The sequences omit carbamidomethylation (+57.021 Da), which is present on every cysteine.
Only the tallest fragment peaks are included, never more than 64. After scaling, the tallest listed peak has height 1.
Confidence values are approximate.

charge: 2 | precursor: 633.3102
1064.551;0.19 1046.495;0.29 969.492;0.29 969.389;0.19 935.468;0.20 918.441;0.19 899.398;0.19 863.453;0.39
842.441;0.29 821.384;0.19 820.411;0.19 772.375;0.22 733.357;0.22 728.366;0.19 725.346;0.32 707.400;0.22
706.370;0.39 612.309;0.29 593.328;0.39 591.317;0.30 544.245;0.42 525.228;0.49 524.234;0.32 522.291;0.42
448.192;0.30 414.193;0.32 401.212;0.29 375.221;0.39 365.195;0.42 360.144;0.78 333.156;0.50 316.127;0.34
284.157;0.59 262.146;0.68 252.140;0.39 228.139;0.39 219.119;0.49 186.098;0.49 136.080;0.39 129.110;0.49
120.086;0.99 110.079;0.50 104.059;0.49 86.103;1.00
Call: MAQDLNAFLDK [0.99]
Formula: C55H88N14O18S
Theoretical neutral mass: 1264.6122 Da
Matched intensity: 16%
Bonds covered: 6 of 10
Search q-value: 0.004
Protein match: Iron-sulfur cluster carrier protein (F7218_00515, A0A7K1NY86)
Organism: Helicobacter pylori
Neutral mass: 1264.606 Da
Annotation: 262.15 is y2; 375.22 is y3; 522.29 is y4; 593.33 is y5; 707.40 is y6; 918.44 is y8-NH3; 935.47 is y8; 1046.50 is y9-NH3

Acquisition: Experimental condition: organism: Helicobacter pylori. Protein digestion was performed with trypsin.